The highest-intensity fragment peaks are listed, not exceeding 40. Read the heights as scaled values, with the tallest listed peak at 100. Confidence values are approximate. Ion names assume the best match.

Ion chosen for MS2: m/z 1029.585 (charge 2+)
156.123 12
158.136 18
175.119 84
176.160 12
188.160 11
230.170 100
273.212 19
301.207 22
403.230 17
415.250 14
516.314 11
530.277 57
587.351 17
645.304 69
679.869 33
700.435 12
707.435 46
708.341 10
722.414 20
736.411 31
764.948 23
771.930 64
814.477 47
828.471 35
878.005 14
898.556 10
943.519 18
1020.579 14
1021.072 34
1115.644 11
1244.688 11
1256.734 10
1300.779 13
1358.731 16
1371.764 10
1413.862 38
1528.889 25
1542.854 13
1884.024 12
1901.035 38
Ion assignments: y_1 = 175.119 | y_3 = 403.230 | y_4 = 516.314 | y_5 = 587.351 | y_6 = 700.435 | y_7 = 814.477 | y_8 = 943.519 | y_9 = 1300.779 | y_10 = 1413.862 | y_10++ = 707.435 | y_11 = 1528.889 | y_11++ = 764.948 | b_1 = 301.207 | b_2 = 415.250 | b_3 = 530.277 | b_4 = 645.304 | b_6 = 1115.644 | b_7 = 1244.688 | b_8 = 1358.731 | b_8++ = 679.869 | b_9++ = 736.411 | b_10 = 1542.854 | b_10++ = 771.930 | b_11++ = 828.471 | b_12++ = 878.005 | a_1 = 273.212 | p-H2O++ = 1020.579 | p-NH3++ = 1021.072 | intact tag = 230.170
Candidate peptides:
1. [TMT6plex]-ANDDLK[TMT6plex]ENIAIVER (0.99)
Modified residues: a TMT 6/10/11-plex tag on the N-terminus and a TMT 6/10/11-plex tag on K6
Molecular formula: C83[13C]8H154N22[15N]2O29
Theoretical neutral mass: 2057.1523 Da
Explained intensity: 85%
Backbone bonds with an ion: 13 of 13
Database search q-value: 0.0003

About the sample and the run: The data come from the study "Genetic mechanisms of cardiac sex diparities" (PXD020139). Source organism: Mus musculus. The sample: material: heart; mixed conditions: sexes and strains or genotypes in one TMT set; fraction: 3. Enzymatic digestion was performed using trypsin. Fragment spectra were generated by HCD and measured on Q Exactive HF.